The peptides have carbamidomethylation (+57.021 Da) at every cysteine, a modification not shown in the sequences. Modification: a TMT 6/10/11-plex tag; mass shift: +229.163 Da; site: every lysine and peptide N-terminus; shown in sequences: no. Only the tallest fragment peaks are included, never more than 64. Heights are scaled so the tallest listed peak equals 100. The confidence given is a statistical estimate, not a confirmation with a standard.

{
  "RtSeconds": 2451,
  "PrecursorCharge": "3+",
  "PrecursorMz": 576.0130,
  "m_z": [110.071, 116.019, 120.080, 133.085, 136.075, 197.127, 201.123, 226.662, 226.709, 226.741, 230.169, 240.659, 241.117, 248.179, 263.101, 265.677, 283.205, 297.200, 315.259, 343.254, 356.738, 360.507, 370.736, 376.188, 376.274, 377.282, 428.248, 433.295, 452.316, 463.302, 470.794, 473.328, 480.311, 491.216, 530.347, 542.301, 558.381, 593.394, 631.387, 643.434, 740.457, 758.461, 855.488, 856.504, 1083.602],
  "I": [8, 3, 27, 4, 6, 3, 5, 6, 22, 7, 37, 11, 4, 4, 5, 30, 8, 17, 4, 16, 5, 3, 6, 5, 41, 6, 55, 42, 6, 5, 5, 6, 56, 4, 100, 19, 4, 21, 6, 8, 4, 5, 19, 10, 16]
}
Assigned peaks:
- y1 +K, 376.274
- y2 +G, 433.295
- y3 +P, 530.347
- y3^2, 265.677
- y4 +I, 643.434
- y5 +D, 758.461
- b1 +I, 343.254
- b2 +H, 480.311
- b2^2, 240.659
- b3 +L, 593.394
- b3^2, 297.200
- b4 +F, 740.457
- b4^2, 370.736
- b5 +D, 855.488
- b5^2, 428.248
- b7 +ID, 1083.602
- b7^2, 542.301
- a1, 315.259
- a2, 452.316
- internal FD, 263.101
- internal LFD, 376.188
- internal FDID, 491.216
- imm(H), 110.071
- imm(F), 120.080
- whole tag, 230.169
- y1 M+1, 377.282
- b5 M+1, 856.504
ID: IHLFDIDIPGK
Chance of being right: 0.99
Modifications: only the fixed ones
Molecular formula: C76[13C]8H134N16[15N]2O20
Calculated monoisotopic mass: 1725.0231 Da
Share of listed intensity explained: 84%
Backbone bonds with an ion: 10 of 10
Neutral mass: 1725.017 Da

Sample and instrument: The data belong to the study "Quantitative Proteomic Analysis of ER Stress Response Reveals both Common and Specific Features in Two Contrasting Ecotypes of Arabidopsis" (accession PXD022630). Biological source: Arabidopsis thaliana. Sample details: material: whole seedlings. The proteins underwent trypsin digestion. Spectra were recorded on Q Exactive using HCD fragmentation.